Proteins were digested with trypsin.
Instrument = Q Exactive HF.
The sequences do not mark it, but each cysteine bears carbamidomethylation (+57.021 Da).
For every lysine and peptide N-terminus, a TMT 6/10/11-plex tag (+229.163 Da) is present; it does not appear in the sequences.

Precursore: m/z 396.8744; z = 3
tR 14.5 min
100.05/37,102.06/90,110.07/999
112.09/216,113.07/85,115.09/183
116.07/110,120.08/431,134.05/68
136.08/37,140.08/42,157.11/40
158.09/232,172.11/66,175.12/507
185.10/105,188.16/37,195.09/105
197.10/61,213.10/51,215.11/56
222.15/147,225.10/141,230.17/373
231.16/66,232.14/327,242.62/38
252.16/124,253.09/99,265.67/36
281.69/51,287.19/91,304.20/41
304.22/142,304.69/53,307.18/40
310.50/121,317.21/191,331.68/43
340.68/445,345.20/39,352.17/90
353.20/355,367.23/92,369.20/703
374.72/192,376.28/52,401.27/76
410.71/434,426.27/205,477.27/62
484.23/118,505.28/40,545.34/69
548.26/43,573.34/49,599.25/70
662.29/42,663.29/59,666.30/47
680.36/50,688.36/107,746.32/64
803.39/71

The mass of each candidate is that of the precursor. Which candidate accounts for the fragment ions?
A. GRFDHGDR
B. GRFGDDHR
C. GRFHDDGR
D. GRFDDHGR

The peptide is GRFDDHGR (D).

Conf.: 0.99
Interpreted peaks: [(110.07, "imm. H"), (369.20, "y3"), (175.12, "y1"), (410.71, "b5(2+)"), (120.08, "imm. F"), (230.17, "intact tag"), (353.20, "b4(2+)"), (232.14, "y2"), (158.09, "y1-17"), (112.09, "imm. R-17"), (426.27, "b2-17"), (222.15, "b2(2+)"), (225.10, "int DH-28"), (484.23, "y4"), (688.36, "b4-17"), (195.09, "int HG"), (185.10, "y3(2+)"), (253.09, "int DH"), (287.19, "b1"), (352.17, "y3-17"), (803.39, "b5-17"), (599.25, "y5"), (746.32, "y6"), (215.11, "y2-17"), (573.34, "b3-17"), (157.11, "y1-18"), (242.62, "y4(2+)")]